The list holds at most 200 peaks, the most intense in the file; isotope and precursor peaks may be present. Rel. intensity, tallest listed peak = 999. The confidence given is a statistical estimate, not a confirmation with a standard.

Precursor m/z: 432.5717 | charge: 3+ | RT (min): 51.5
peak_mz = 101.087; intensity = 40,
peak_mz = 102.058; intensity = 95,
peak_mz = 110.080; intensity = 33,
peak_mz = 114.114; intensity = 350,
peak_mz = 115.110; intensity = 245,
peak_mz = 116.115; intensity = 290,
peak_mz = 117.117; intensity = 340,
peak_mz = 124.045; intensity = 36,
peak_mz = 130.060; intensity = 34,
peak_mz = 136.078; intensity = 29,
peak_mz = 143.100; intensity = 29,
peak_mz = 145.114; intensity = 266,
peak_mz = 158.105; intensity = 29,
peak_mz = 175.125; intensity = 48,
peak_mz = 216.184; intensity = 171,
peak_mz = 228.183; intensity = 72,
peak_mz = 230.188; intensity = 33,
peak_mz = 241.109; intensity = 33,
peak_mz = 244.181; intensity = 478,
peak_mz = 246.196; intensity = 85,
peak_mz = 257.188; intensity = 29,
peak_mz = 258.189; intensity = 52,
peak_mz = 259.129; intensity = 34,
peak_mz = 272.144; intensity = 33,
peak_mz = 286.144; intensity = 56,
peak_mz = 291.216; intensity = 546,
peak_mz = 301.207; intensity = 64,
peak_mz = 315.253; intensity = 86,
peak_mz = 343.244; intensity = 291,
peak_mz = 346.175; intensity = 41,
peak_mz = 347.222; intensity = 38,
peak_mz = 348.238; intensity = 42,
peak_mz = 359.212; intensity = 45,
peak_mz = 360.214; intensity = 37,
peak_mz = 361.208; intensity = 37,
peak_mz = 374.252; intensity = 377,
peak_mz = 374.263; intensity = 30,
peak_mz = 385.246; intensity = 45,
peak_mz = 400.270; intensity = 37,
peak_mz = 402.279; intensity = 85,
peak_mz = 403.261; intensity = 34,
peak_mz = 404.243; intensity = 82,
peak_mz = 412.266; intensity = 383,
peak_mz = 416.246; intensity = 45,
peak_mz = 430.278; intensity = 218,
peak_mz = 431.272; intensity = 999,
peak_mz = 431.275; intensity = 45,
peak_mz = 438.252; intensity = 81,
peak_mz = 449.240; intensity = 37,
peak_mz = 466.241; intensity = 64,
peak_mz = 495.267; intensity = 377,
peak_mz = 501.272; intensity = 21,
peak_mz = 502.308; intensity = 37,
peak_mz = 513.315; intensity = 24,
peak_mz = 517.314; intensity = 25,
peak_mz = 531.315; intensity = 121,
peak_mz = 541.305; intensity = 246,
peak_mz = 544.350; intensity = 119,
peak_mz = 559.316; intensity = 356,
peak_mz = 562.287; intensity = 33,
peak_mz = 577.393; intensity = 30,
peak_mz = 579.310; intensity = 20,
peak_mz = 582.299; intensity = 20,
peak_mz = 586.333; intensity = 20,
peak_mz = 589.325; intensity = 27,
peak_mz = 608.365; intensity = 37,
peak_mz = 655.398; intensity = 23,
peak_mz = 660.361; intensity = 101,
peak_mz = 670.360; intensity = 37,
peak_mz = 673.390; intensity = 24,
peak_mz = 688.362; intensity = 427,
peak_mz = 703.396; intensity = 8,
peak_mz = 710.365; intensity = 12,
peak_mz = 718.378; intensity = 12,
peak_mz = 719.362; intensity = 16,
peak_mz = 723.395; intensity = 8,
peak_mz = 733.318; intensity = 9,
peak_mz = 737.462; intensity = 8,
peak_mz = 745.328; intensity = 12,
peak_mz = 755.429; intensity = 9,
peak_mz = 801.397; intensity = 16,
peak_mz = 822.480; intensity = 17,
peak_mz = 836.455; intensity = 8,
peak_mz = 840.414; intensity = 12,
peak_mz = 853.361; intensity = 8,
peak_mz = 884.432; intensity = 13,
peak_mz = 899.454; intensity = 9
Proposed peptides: {"[iTRAQ4plex]-VVSEEIGM[Oxidation]K[iTRAQ4plex]": "99%"}
Theoretical neutral mass: 1294.7046 Da; Share of listed intensity explained: 71%; Cleavages seen: 8 of 8; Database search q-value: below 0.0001
Peak labels:
ion	m/z
y1 +K[iTRAQ4plex]	291.216
y2 +M[Oxidation]	438.252
y3 +G	495.267
y4 +I	608.365
b1 +[iTRAQ4plex]-V	244.181
b2 +V	343.244
b3 +S	430.278
b4 +E	559.316
b5 +E	688.362
y2-CH4SO	374.252
y3-CH4SO	431.272
b3-H2O	412.266
b4-H2O	541.305
b5-H2O	670.360
a1	216.184
a2	315.253
a3	402.279
tag reporter	114.114
tag reporter	115.110
tag reporter	116.115
tag reporter	117.117

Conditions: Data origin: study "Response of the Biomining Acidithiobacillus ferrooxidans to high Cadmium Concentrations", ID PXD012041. The sample analysed here came from Acidithiobacillus ferrooxidans ATCC 53993. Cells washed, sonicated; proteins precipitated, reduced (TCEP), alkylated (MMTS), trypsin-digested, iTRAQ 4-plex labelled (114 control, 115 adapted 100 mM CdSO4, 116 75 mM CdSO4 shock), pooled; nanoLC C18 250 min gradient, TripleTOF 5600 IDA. Conditions of this sample: strain: ATCC 53993; material: cells; itraq mix: control (114), adapted to 100 mM CdSO4 (115), 60 min shock in 75 mM CdSO4 (116). Digestion was done with trypsin. The instrument used was TripleTOF 5600.